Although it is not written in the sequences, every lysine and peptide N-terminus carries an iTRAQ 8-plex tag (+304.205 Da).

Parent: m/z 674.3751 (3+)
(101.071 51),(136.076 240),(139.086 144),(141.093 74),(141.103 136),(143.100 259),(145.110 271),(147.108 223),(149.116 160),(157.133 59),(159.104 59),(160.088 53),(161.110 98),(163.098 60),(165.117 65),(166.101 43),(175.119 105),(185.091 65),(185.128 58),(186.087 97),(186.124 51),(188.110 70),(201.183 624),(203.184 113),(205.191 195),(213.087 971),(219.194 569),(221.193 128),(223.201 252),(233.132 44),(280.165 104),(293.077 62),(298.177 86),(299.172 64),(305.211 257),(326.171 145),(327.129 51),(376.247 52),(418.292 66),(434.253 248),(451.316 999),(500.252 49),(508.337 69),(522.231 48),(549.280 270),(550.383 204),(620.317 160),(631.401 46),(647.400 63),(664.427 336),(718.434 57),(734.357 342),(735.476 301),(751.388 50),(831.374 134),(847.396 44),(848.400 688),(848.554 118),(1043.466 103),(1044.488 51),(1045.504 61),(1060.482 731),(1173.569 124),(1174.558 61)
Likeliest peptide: EDANNPDILANVK, near certain, 99%
PTMs: only the fixed ones | Molecular formula: C73[13C]14H145N23[15N]2O29 | Theoretical neutral mass: 2020.1050 Da | Precursor mass error: -0.8 ppm | Share of listed intensity explained: 55% | Backbone bonds with an ion: 10 of 12 | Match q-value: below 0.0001 | Source protein: Heteroous nuclear ribonucleoprotein A0 (A0A3Q1ECW1) | Residues: 92-104 | Neutral mass: 2020.103 Da | Order not fixed by the main ion series: P6-D7, L9-A10
Peaks accounted for: y1 at 451.316, y2 at 550.383, y3 at 664.427, y5 at 848.554, b1 at 434.253, b2 at 549.280, b3 at 620.317, b4 at 734.357, b5 at 848.400, b7 at 1060.482, b8 at 1173.569, y3-17 at 647.400, y4-17 at 718.434, b5-17 at 831.374, b7-17 at 1043.466, int LA-28 at 157.133, int PD-28 at 185.091, int LA at 185.128, int AN at 186.087, int PD at 213.087, int LAN at 299.172, int PDI at 326.171, int NPD at 327.129, whole tag at 305.211

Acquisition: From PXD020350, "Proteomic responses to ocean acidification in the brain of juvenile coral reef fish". Sample species: Acanthochromis polyacanthus. Conditions of this sample: material: whole brain; time: juvenile, 5 weeks old; extract: protein, tryptic peptides, SCX fractionated; mixed channels: control and elevated CO2 (short-term, long-term, inter-generational) for sensitive and tolerant parental phenotypes. Digested with trypsin. Instrument = Q Exactive HF.